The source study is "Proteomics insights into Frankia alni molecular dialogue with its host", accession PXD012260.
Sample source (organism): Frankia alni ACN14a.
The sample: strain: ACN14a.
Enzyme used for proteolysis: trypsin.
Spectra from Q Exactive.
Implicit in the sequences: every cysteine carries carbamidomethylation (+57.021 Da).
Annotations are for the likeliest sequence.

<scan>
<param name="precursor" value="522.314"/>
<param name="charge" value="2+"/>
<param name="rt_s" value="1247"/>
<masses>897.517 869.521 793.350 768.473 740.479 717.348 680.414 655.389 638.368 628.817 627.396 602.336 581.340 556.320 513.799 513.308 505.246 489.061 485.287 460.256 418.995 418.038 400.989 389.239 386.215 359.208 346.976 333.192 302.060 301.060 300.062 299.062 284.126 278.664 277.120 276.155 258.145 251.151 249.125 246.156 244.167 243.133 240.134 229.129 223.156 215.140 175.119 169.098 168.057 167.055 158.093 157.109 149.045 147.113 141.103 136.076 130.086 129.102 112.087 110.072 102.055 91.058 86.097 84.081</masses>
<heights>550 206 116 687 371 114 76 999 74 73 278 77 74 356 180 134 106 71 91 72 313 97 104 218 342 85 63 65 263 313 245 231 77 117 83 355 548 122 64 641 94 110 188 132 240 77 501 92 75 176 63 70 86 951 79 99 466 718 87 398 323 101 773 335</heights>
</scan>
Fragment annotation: y1+ +K = 147.113, y2+ +E = 276.155, y3+ +L = 389.239, b4+ = 485.287, b5+ +A = 556.320, b5++ = 278.664, b6+ +V = 655.389, b7+ +L = 768.473, b8+ +E = 897.517, y1-H2O+ = 129.102, y1-NH3+ = 130.086, y2-H2O+ = 258.145, b6-NH3+ = 638.368, a6+ = 627.396, a7+ = 740.479, a8+ = 869.521, parent-H2O++ = 513.308, parent-NH3++ = 513.799, int. LE-CO = 215.140, int. LE = 243.133, immonium K-NH3 = 84.081, immonium L/I = 86.097, immonium E = 102.055, immonium R-NH3 = 112.087
Sequence: RLNTAVLEK, near certain
Mods: none; Elemental formula: C45H82N14O14; Calculated monoisotopic mass: 1042.6135 Da; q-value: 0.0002; Measured neutral mass: 1042.613 Da